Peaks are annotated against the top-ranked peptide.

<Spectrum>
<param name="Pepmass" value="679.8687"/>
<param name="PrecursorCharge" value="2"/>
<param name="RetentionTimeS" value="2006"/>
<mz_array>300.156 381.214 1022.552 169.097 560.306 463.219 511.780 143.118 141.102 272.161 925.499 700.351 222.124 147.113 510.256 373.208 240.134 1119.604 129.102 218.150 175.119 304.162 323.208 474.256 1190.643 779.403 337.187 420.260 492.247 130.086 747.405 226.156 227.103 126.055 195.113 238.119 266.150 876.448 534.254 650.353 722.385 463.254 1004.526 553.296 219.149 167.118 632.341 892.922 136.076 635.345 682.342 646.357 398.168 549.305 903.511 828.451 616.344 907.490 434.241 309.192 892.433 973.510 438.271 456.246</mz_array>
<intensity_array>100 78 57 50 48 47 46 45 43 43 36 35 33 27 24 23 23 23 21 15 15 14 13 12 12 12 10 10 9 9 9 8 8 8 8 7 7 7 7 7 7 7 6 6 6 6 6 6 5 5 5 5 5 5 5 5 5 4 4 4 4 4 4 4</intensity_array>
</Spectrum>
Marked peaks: y1 +K 147.113; y3 +PE 373.208; y4 +T 474.256; y6 +PE 700.351; y7 +K 828.451; y8 +P 925.499; y8 2+ 463.254; y9 +P 1022.552; y9 2+ 511.780; y10 +P 1119.604; y10 2+ 560.306; y11 +A 1190.643; b2 +AP 169.097; b3 +A 240.134; b4 +P 337.187; b5 +P 434.241; y1-H2O 129.102; y1-NH3 130.086; y4-H2O 456.246; y6-H2O 682.342; y8-H2O 907.490; y12-H2O 2+ 635.345; b3-H2O 222.124; a2 141.102; a4 309.192; int PP-CO 167.118; int PP 195.113; int PK 226.156; int PE 227.103; int PAP 266.150; int PPK 323.208; int PPPK 420.260; int PPKPE 549.305; int PKPET 553.296; int PPPKPE 646.357; int PPKPET 650.353
Sequence: APAPPPKPETPEK
Reliability: confident
Mods: none; Share of listed intensity explained: 56%; Order not fixed by the main ion series: A1-P2, P8-E9, P11-E12

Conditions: The specimen is from Homo sapiens. Experimental condition: clinical group: histologically normal; time: fetal; material: brain; extract: basic reversed-phase peptide fractionation; method: basic reversed-phase fractionation, LTQ Orbitrap Elite; fraction: 06. Proteolytic enzyme: trypsin. For these spectra the fragmentation method was HCD.